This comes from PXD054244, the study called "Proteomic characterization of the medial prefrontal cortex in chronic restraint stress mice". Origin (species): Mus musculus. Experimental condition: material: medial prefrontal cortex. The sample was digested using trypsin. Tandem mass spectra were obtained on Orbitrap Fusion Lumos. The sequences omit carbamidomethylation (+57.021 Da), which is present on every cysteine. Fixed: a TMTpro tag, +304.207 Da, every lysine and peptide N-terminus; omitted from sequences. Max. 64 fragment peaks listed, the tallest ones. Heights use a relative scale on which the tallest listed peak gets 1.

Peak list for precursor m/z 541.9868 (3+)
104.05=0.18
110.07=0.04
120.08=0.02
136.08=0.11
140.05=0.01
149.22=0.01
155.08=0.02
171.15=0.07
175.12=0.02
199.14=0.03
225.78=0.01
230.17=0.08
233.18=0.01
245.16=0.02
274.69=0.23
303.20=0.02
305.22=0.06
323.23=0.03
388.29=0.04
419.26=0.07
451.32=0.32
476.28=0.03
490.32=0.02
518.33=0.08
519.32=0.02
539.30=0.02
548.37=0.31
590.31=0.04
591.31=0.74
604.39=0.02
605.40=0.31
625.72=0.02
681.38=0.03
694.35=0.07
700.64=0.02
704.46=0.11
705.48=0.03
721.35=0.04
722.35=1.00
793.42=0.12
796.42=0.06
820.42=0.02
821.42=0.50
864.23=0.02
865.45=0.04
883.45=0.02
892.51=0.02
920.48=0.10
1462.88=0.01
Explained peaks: y1 +K = 451.32, y2 +P = 548.37, y2(2+) = 274.69, y3 +G = 605.40, y3(2+) = 303.20, y4 +V = 704.46, b2 +GG = 419.26, b3 +G = 476.28, b4 +D = 591.31, b5 +M = 722.35, b6 +V = 821.42, b7 +V = 920.48, a5 = 694.35, a6 = 793.42, int(GP) = 155.08, int(VV-CO) = 171.15, int(VV) = 199.14, immonium M = 104.05, whole tag = 305.22
Top hit: GGGDMVVVGPK
Posterior probability: 99%
Modified residues: only the fixed ones; Precursor error: +4.6 ppm; Bond coverage: 9 of 10; Protein's organism: Mus musculus